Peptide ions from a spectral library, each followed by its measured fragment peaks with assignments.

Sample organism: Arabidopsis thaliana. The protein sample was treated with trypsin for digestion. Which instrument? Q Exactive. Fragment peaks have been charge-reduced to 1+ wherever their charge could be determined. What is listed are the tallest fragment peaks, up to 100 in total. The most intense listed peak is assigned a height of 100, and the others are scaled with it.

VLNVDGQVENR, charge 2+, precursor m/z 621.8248
122.285 3
128.531 3
129.102 3
132.765 3
142.713 3
150.484 4
153.061 4
163.169 3
166.968 4
168.079 3
176.753 3
180.997 4
181.731 3
182.621 4
185.165 39 a2
186.123 5
189.717 4
202.015 4
213.159 12 b2
228.901 4
279.936 5
282.180 5
289.162 7 y2
327.202 21 b3
363.585 5
385.099 5
486.793 5
513.135 6
537.090 6
538.246 6
545.039 5
566.265 10
645.488 6
650.822 6
702.350 74 y6
817.379 96 y7
859.496 7
860.507 8
916.450 10 y8
917.451 16
1030.490 100 y9
1254.315 8
1280.761 7
1284.712 7
Posterior probability: 0.99